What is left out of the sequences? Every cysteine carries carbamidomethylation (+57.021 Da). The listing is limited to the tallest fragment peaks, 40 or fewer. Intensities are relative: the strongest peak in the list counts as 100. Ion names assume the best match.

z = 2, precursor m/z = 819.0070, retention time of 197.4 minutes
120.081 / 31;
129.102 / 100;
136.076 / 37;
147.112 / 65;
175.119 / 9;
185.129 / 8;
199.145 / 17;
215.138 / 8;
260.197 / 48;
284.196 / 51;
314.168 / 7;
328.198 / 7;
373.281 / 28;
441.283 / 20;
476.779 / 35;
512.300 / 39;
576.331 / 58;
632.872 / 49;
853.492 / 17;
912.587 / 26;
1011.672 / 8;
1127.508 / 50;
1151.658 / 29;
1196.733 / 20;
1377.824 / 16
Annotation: 147.112 y1 +K, 260.197 y2 +I, 373.281 y3 +L, 912.587 y8, 1196.733 y11 +NAV, 328.198 b4, 441.283 b5 +L, 853.492 b9, 476.779 b10(2+) +V, 512.300 b11(2+) +A, 1151.658 b12 +Q, 576.331 b12(2+), 632.872 b13(2+) +L, 1377.824 b14 +L, 129.102 y1-18, 185.129 internal AL
Putative peptide: KGAALNAVQVAQLLIK [99%]
Modifications: none | Molecular formula: C74H133N21O20 | Monoisotopic mass: 1636.0036 Da | Precursor mass error: -2.5 ppm | Matched intensity: 72% | Measured neutral mass: 1635.999 Da

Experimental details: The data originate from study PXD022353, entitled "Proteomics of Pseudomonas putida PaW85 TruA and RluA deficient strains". Sample from Pseudomonas putida KT2440. Proteins were digested with trypsin. Instrument: LTQ Orbitrap XL.